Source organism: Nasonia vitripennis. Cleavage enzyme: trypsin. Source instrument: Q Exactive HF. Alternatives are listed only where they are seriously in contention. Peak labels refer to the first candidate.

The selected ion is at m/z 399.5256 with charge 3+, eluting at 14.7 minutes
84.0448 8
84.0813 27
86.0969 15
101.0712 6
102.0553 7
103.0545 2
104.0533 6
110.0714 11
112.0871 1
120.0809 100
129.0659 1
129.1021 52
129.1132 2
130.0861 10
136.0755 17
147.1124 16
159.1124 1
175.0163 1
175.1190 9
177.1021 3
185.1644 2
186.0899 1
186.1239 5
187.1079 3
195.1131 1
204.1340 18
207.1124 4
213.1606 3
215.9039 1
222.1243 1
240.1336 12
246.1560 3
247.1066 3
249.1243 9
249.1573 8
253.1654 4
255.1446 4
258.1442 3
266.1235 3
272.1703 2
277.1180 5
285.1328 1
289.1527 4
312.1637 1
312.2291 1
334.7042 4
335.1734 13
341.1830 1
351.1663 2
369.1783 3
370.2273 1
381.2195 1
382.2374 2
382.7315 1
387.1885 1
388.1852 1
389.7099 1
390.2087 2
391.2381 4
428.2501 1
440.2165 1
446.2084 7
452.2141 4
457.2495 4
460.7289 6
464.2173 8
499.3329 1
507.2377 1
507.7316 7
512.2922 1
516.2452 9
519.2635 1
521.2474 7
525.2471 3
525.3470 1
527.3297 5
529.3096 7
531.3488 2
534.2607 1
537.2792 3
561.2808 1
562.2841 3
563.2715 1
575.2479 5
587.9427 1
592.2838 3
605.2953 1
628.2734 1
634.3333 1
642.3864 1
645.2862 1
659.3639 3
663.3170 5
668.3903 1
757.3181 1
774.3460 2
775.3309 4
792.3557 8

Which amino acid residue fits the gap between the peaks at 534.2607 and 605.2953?
The residue mass of alanine (A) is 71.0371, which matches the gap of 71.0346.

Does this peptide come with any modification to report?
No, nothing to report.

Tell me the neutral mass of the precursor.
1195.555 Da, the result of (m/z minus 1.00728) times 3.

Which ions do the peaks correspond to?
y1 +K 147.1124
y2 +G 204.1340
y3 +M 335.1734
y4 +E 464.2173
y5 +Q 592.2838
y6 +A 663.3170
y7 +E 792.3557
y8^2+ +K 460.7289
y9^2+ +E 525.2471
b2 +FE 277.1180
b4 +KE 534.2607
b5 +A 605.2953
y1-H2O 129.1021
y1-NH3 130.0861
y2-H2O 186.1239
y2-NH3 187.1079
y4-H2O 446.2084
y5-NH3 575.2479
y7-H2O 774.3460
y7-NH3 775.3309
y8-NH3^2+ 452.2141
b3-NH3 388.1852
b4-H2O 516.2452
a2 249.1243
int(EK-H2O) 240.1336
int(EK) 258.1442
int(EKE-H2O) 369.1783
int(EKE) 387.1885
immonium E-H2O 84.0448
immonium K-NH3 84.0813
immonium Q 101.0712
immonium E 102.0553
immonium M 104.0533
immonium F 120.0809

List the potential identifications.
FEKEAQEMGK (0.99)